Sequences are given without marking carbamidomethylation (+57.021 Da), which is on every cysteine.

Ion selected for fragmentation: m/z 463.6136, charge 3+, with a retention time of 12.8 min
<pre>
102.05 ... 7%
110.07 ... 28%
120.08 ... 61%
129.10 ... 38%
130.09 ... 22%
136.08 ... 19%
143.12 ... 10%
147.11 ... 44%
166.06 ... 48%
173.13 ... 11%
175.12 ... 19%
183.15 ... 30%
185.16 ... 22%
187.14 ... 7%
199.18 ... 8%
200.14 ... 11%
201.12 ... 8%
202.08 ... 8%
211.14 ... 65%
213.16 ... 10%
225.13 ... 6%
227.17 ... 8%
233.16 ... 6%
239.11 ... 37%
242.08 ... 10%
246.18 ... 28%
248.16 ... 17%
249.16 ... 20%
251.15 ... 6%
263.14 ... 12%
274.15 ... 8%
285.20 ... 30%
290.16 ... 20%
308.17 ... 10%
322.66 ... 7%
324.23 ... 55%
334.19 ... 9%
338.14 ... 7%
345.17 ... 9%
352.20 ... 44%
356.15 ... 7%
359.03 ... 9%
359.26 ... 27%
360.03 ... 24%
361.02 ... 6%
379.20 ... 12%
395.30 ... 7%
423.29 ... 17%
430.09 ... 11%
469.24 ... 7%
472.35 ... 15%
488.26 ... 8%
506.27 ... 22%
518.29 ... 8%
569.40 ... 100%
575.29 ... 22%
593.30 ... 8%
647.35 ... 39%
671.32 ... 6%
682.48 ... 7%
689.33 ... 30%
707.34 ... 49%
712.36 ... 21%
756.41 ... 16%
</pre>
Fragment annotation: 147.11 y1 +K; 246.18 y2 +V; 359.26 y3 +I; 472.35 y4 +I; 569.40 y5 +P; 285.20 y5 2+; 682.48 y6 +L; 239.11 b2 +HT; 352.20 b3 +L; 225.13 b4 2+ +P; 506.27 b5 +G; 593.30 b6 +S; 707.34 b7 +N; 129.10 y1-H2O; 130.09 y1-NH3; 334.19 b3-H2O; 488.26 b5-H2O; 575.29 b6-H2O; 689.33 b7-H2O; 345.17 b7-H2O 2+; 183.15 LP-CO internal; 185.16 IV-CO internal; 199.18 II-CO internal; 202.08 SN internal; 211.14 LP internal; 213.16 IV internal; 227.17 II internal; 324.23 LPI internal; 356.15 PGSN internal; 423.29 PIIV internal; 469.24 PGSNL internal; 110.07 H immonium
Sequences that fit:
* HTLPGSNLPIIVK (99%)
Calculated mass: 1387.8187 Da | Mass error: +0.2 ppm | Bond coverage: 11 of 12 | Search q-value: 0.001 | Protein match: RNA-binding region RNP-1 domain-containing protein (DDB_G0270634, Q55D63) | Species: Dictyostelium discoideum | Measured neutral mass: 1387.819 Da | Residues whose order the peaks leave open: H1-T2

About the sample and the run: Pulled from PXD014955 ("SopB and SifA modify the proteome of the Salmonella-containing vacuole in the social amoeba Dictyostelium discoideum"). The study's record names Dictyostelium discoideum and Salmonella enterica subsp. enterica serovar Typhimurium str. 14028S. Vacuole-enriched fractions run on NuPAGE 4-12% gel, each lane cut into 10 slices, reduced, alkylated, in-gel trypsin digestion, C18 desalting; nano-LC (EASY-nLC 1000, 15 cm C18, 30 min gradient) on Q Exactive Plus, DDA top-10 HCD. Sample details: fraction: gel slice 6. The protein sample was treated with trypsin for digestion. The spectra were recorded with HCD fragmentation.